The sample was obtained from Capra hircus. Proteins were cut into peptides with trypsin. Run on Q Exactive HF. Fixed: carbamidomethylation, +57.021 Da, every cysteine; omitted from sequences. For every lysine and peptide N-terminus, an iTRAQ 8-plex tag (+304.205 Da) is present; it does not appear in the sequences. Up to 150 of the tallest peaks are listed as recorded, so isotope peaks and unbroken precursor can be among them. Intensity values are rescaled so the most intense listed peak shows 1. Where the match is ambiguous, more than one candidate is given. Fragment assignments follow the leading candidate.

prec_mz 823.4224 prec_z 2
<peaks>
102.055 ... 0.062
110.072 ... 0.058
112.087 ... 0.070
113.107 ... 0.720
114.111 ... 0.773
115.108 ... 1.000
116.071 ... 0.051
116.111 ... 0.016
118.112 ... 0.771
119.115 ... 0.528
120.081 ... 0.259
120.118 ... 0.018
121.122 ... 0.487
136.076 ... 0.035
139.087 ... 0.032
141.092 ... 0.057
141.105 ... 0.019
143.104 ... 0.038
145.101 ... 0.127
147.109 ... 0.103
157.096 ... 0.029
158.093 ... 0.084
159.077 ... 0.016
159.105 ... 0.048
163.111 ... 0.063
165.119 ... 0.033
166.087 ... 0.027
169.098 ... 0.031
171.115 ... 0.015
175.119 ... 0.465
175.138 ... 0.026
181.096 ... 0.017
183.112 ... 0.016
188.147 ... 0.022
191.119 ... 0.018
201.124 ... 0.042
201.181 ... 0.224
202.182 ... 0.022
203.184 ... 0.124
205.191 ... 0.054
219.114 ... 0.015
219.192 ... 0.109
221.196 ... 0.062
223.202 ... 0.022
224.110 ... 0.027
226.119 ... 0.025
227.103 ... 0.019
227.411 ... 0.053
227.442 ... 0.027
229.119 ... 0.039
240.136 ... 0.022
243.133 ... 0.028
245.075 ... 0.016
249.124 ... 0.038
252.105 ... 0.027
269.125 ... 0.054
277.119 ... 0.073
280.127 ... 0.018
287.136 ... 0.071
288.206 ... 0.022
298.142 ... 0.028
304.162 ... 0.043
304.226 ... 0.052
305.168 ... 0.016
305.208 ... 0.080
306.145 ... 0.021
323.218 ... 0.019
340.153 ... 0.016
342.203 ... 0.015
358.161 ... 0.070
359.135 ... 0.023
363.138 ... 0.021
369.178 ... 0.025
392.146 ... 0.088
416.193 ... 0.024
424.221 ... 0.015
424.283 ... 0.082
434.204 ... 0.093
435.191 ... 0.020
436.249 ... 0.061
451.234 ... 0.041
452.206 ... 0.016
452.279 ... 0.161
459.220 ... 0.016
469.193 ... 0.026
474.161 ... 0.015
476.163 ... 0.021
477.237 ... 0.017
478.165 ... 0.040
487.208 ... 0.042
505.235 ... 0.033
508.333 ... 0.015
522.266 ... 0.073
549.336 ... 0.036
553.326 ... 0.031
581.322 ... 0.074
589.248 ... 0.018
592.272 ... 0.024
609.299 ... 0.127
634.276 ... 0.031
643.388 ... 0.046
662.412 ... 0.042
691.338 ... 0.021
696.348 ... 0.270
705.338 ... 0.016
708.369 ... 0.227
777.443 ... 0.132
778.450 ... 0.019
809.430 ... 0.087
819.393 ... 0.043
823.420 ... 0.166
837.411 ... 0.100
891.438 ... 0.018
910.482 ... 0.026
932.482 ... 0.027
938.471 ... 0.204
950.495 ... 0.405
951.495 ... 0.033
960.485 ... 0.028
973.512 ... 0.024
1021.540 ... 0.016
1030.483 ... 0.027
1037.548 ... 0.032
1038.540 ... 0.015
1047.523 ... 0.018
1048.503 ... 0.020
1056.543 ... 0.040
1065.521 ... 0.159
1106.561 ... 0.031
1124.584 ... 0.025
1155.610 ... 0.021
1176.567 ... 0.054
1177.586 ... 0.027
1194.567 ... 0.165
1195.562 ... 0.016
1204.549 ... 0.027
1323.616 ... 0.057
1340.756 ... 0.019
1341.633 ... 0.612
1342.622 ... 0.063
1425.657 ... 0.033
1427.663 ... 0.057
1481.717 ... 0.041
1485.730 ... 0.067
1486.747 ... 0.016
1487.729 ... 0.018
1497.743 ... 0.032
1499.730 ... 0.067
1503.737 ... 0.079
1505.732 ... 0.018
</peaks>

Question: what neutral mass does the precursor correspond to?
First m/z − 1.00728, then × 2: 1644.830 Da.

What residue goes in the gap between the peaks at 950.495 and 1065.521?
The gap equals 115.026 and corresponds to aspartate (D), which has a residue mass of 115.027.

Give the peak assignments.
115.108 = reporter ion; 114.111 = reporter ion; 118.112 = reporter ion; 113.107 = reporter ion; 119.115 = reporter ion; 121.122 = reporter ion; 175.119 = y1+; 950.495 = y8+; 696.348 = b3+; 708.369 = y6+; 938.471 = b5+; 823.420 = precursor++; 1194.567 = y10+; 452.279 = b1+; 1065.521 = y9+; 609.299 = y5+; 837.411 = y7+; 434.204 = y3-NH3+; 809.430 = b4+; 158.093 = y1-NH3+; 424.283 = a1+; 581.322 = b2+; 277.119 = internal FE; 522.266 = y4+; 287.136 = y2-NH3+; 112.087 = R-NH3 immonium; 358.161 = internal EDL; 102.055 = E immonium; 1176.567 = y10-H2O+; 819.393 = y7-H2O+; 304.162 = y2+; 201.124 = internal DL-CO; 451.234 = y3+; 229.119 = internal DL; 249.124 = internal FE-CO; 505.235 = y4-NH3+; 951.495 = y8+ 13C; 1037.548 = b6+; 553.326 = a2+; 1106.561 = b7-H2O+; 243.133 = internal LE; 932.482 = y8-H2O+; 910.482 = a5+; 1124.584 = b7+; 592.272 = y5-NH3+; 306.145 = internal SAF; 691.338 = y6-NH3+; 1048.503 = y9-NH3+; 435.191 = internal SAFE; 1047.523 = y9-H2O+; 191.119 = internal AF-CO; 120.118 = reporter ion; 340.153 = internal EDL-H2O; 305.168 = y2+ 13C; 1195.562 = y10+ 13C; 245.075 = internal ED; 159.077 = internal SA; 116.111 = reporter ion; 219.114 = internal AF; 342.203 = internal LEV

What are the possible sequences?
* FEDLEVSAFER [99%]

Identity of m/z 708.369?
The peak at m/z 708.369 is the ion y6+, which here means the last 6 residues (VSAFER), charge 1+.

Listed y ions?
y1, y2, y3, y4, y5, y6, y7, y8, y9 and y10.

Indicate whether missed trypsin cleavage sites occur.
Zero.

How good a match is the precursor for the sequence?
From the calculated m/z, 823.4224, an error of 0.0 ppm follows.